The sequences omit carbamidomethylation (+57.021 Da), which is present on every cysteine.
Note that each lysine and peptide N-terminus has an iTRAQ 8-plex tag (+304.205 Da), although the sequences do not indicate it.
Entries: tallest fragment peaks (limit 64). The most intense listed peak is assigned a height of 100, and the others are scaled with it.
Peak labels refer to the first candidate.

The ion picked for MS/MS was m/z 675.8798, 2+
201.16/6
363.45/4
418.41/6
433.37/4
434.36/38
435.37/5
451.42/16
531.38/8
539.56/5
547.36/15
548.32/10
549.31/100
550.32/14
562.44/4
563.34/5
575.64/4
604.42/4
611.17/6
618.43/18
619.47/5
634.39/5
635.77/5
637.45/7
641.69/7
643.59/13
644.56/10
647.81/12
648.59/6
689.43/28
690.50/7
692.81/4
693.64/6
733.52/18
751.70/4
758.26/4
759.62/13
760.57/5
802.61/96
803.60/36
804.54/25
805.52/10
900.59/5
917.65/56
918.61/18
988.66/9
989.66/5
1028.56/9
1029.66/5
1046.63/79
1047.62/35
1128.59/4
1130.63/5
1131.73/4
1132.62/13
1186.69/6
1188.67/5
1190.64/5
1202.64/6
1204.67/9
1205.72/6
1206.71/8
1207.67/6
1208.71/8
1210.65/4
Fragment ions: 549.31 b_2; 802.61 y_8; 917.65 y_9; 434.36 y_4 or b_1; 803.60 y_8 isotope; 689.43 y_7; 804.54 b_5; 618.43 y_6; 918.61 y_9 isotope; 733.52 b_4; 547.36 y_5; 550.32 b_2 isotope; 805.52 b_5 isotope; 988.66 b_7; 531.38 b_2-H2O; 690.50 y_7 isotope; 619.47 y_6 isotope; 989.66 b_7 isotope; 634.39 a_3
Suggested sequence: EDLAALASTR (99%)
Formula: C50[13C]7H99N16[15N]O20 | Theoretical neutral mass: 1349.7457 Da | Precursor error: -0.5 ppm | Cleavages seen: 6 of 9 | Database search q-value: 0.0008 | Residues whose order the peaks leave open: L6-A7, S8-R10

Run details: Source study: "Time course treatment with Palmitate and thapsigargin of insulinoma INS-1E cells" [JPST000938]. The biological material was derived from Rattus rattus. Conditions of this sample: material: INS-1E insulinoma cells; strain: INS-1E. Proteins were cut into peptides with trypsin. These are CID spectra acquired on LTQ Orbitrap Velos. Low-resolution MS/MS; allow 0.5 m/z on fragment masses.